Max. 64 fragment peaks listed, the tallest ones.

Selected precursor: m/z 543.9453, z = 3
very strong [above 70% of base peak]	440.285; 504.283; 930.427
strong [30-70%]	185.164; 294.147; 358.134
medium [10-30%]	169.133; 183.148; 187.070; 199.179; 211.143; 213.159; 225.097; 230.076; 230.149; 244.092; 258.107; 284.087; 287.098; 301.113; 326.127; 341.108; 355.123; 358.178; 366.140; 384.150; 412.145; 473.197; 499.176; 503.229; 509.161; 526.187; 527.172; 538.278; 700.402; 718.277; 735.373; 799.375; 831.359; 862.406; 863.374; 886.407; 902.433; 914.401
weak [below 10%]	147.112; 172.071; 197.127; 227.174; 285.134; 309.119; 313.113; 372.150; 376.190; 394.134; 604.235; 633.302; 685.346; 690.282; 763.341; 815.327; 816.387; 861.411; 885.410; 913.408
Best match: VIGMHFMNPVPIM[Oxidation]K
Probability: 99%
Mods: oxidation on M13
Elemental formula: C74H120N18O17S3
Precursor error: -6.1 ppm
Intensity explained: 45%
Bond coverage: 8 of 13
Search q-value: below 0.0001
Taxon: Flavobacterium johnsoniae
Precursor neutral mass: 1628.814 Da
Assigned peaks:
147.112,y1
185.164,a2
213.159,b2
230.149,y2-CH4SO
294.147,y2
326.127,internal GMH
358.178,internal PIM[Oxidation]
440.285,y4-CH4SO
473.197,internal GMHF
504.283,y4
538.278,b5
685.346,b6
700.402,y6
816.387,b7
902.433,a8
913.408,b8-NH3
930.427,b8

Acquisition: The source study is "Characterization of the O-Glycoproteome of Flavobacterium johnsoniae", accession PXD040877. Taxon: Flavobacterium johnsoniae UW101. Sample details: strain: UW101; material: soluble fraction; extract: SDS-PAGE gel bands, trypsin digest. For digestion, trypsin was used. Note that the instrument was Orbitrap Fusion Lumos.